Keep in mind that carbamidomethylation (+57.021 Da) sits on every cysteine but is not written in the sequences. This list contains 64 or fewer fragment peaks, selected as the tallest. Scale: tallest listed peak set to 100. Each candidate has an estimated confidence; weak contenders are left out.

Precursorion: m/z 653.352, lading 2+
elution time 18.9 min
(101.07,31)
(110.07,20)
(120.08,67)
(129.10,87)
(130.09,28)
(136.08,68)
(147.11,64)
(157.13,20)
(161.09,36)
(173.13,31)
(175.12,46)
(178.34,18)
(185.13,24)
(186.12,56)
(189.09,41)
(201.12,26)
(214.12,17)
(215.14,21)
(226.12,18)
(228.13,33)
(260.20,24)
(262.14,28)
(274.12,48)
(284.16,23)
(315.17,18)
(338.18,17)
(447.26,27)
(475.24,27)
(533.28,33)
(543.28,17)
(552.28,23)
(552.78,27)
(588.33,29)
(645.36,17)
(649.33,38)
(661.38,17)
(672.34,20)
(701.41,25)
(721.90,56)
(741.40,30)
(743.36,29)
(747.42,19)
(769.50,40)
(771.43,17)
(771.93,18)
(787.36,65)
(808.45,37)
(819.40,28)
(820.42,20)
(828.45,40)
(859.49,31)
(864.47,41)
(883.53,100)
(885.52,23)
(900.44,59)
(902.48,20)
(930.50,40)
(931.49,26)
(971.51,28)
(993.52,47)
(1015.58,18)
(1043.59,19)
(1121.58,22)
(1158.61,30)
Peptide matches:
- LAQEYILHYR | 99%
Modifications: none; Share of listed intensity explained: 21%; Source protein: Transcriptional regulator, LuxR family (VC_A0952, Q9KKZ8); Protein positions: 136-145; Species: Vibrio cholerae; Stretches of unproven order: L1-A2
Assignments:
ion	m/z
imm(Y)	136.08
y(7)	993.52
y(1)	175.12
y(6)	864.47
imm(Q)	101.07
y(8)-NH3^2	552.78
y(3)	475.24
y(5)	701.41
b(2)	185.13
y(8)-H2O^2	552.28
y(8)	1121.58
a(2)	157.13
imm(H)	110.07
y(2)	338.18

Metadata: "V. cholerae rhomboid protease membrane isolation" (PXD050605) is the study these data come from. Species sampled: Vibrio cholerae O1 biovar El Tor str. N16961. Recorded for this sample: strain: N16961; material: membrane fraction; fraction: gel band 10. Protease used: trypsin. Recorded on Orbitrap Fusion Lumos.